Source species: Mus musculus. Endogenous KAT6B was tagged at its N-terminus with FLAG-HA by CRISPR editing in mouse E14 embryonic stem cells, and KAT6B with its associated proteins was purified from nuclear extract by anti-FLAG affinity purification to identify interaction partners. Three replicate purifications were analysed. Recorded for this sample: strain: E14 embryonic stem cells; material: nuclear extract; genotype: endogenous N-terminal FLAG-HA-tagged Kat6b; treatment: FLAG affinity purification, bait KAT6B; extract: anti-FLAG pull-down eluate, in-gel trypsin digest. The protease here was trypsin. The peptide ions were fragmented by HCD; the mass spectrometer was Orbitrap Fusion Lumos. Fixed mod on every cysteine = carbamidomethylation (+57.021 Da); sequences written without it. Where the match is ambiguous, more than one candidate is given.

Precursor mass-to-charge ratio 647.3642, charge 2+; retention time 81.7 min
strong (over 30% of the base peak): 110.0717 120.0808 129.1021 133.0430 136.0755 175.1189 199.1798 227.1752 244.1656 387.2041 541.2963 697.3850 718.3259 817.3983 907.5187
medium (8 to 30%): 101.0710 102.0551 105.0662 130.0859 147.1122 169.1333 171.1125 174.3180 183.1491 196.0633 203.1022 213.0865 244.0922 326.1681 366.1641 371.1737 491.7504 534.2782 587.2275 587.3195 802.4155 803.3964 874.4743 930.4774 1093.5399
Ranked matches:
1. IICPIGVPEAPK, probability 99%
Formula: C59H100N14O16S | Calculated mass: 1292.7162 Da | Share of listed intensity explained: 49% | Bond coverage: 6 of 11 | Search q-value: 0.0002 | From protein: Bromodomain PHD finger transcription factor (Bptf, A2A654) | Residues: 1968-1979 | Protein's organism: Mus musculus | Precursor neutral mass: 1292.714 Da
Fragment annotation: {"immonium E": 102.0551, "y_1-H2O": 129.1021, "y_1-NH3": 130.0859, "immonium C(cam)": 133.0430, "y_1": 147.1122, "a_2": 199.1798, "b_2": 227.1752, "y_2": 244.1656, "internal VPE": 326.1681, "internal ICP": 371.1737, "b_3": 387.2041, "y_10²⁺": 534.2782, "y_5": 541.2963, "y_7": 697.3850, "y_9": 907.5187}